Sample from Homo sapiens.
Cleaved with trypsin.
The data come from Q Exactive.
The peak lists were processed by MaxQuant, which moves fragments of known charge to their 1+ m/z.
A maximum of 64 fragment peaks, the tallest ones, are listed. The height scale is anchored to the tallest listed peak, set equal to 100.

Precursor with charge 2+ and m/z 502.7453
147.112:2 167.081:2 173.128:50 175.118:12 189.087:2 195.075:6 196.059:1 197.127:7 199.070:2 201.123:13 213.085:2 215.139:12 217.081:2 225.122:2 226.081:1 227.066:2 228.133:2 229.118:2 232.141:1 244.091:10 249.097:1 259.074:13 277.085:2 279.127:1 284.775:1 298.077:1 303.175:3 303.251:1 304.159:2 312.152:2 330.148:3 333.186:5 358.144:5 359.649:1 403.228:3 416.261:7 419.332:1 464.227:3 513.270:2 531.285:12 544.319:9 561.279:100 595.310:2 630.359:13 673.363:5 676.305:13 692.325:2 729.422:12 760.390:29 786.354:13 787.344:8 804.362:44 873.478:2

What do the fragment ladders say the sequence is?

The precursor, m/z 502.7453 with charge state 2+, has neutral mass 1003.476 Da.

y ions read from the C-terminal end; the starting point is water plus a proton (19.018):
y1 175.118: +156.100 = R
y2 232.141: +57.023 = G
y3 333.186: +101.045 = T
y4 464.227: +131.041 = M
y5 561.279: +97.052 = P
y6 676.305: +115.026 = D
y7 804.362: +128.057 = Q
Step from the last y ion to MH+: 200.12 = perhaps L/I + S, or T + V (order unknown)

Together the steps give [200.12 Da]QDPMTGR, with each open stretch written as its mass.

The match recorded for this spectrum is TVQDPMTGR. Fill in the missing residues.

- TV: calculated 200.116, observed 200.12
Whole peptide: calculated 1003.476 Da, measured 1003.476.

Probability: 99%
Peak labels: a2 = 173.128; y1 = 175.118; b2 = 201.123; internal DP = 213.085; internal VQ = 228.133; y2 = 232.141; internal QD = 244.091; b3-NH3 = 312.152; internal PMT = 330.148; y3 = 333.186; y4 = 464.227; y5 = 561.279; y6 = 676.305; y7-H2O = 786.354; y7-NH3 = 787.344; y7 = 804.362